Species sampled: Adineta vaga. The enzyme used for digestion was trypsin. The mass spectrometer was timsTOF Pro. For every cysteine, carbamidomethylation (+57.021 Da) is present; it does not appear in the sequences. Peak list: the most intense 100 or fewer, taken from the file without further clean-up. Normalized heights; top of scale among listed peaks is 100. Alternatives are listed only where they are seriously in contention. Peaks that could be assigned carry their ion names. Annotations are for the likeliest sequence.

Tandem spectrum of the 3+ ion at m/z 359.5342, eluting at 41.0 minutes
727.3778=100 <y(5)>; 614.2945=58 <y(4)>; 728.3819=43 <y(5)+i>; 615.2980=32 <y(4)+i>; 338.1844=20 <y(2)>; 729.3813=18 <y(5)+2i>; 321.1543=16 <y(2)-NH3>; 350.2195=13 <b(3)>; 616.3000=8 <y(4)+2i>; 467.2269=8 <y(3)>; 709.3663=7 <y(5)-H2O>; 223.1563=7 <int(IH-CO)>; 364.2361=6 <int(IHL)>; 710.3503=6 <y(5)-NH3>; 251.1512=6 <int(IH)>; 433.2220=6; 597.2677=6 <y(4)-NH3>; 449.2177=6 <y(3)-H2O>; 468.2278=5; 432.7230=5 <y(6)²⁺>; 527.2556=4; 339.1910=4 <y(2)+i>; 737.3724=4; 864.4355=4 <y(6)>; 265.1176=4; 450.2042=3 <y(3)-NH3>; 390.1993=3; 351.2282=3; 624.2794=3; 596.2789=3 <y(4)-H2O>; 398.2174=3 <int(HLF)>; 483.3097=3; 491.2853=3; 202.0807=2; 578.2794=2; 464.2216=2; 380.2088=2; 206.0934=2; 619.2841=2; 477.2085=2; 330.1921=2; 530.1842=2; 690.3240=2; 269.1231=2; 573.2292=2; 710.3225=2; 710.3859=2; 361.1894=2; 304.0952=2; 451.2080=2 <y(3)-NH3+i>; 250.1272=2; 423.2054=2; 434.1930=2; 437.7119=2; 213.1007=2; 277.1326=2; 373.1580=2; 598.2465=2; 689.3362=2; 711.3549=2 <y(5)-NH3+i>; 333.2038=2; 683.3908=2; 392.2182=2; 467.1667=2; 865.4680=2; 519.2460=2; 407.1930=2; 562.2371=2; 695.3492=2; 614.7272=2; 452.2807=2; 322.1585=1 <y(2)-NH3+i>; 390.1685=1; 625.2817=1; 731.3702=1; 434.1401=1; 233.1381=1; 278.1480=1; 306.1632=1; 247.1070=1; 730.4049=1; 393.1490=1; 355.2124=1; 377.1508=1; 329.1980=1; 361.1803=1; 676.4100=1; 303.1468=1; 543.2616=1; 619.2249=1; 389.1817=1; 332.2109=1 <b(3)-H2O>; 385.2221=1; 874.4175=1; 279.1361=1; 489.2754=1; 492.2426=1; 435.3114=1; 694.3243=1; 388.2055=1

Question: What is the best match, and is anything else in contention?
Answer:
* VIHLFEYR [0.99]

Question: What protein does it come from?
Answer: Nucleolar protein 56 (EDS130_LOCUS5960, A0A813UGU8, Adineta ricciae), residues 273 to 280; number of other genes with the same peptide: 14.

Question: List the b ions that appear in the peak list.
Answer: b3.